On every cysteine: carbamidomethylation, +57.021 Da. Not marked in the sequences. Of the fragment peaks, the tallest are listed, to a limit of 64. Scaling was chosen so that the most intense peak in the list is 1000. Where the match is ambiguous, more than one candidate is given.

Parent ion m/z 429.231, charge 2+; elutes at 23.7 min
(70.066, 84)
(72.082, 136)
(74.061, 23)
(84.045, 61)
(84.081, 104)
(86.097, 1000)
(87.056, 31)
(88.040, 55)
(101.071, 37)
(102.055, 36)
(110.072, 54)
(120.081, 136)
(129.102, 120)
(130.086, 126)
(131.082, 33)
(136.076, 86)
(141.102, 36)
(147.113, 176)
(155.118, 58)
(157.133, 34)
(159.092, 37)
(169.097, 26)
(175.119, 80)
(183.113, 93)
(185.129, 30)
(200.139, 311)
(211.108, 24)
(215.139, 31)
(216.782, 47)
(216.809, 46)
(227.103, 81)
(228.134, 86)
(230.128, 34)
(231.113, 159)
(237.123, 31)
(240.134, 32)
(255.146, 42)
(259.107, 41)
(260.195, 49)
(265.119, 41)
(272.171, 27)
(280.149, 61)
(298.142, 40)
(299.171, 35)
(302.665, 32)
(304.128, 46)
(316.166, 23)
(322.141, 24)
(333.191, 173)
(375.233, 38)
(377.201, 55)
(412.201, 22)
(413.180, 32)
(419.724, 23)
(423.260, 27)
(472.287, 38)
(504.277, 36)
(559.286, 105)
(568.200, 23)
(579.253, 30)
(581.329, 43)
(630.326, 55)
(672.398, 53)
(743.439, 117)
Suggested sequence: NLAPEWK
Assignment confidence: confident, 98%
Modifications: none
Chemical formula: C40H60N10O11
Bond coverage: 4 of 6
From protein: protein disulfide-isomerase (EmuJ_001002700, A0A068YG56)
Position in protein: 214-220
Species: Echinococcus multilocularis
Residues the ladder does not order: N1-L2, P4-E5
Fragment matches: immonium P 70.066, immonium E-H2O 84.045, immonium K-NH3 84.081, immonium L/I 86.097, a1 87.056, immonium E 102.055, y1-H2O 129.102, y1-NH3 130.086, internal AP-CO 141.102, y1 147.113, internal LA-CO 157.133, immonium W 159.092, internal AP 169.097, internal LA 185.129, a2 200.139, b2-NH3 211.108, internal PE 227.103, b2 228.134, y4 2+ 280.149, b3 299.171, y2-NH3 316.166, y2 333.191, internal PEW 413.180, y4 559.286, y5 630.326

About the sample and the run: Sample species: Echinococcus multilocularis. The sample: material: metacestode vesicle tissue; method: nanoLC C18, Q Exactive, data-dependent label-free. The proteins underwent trypsin digestion. The fragments were produced by HCD.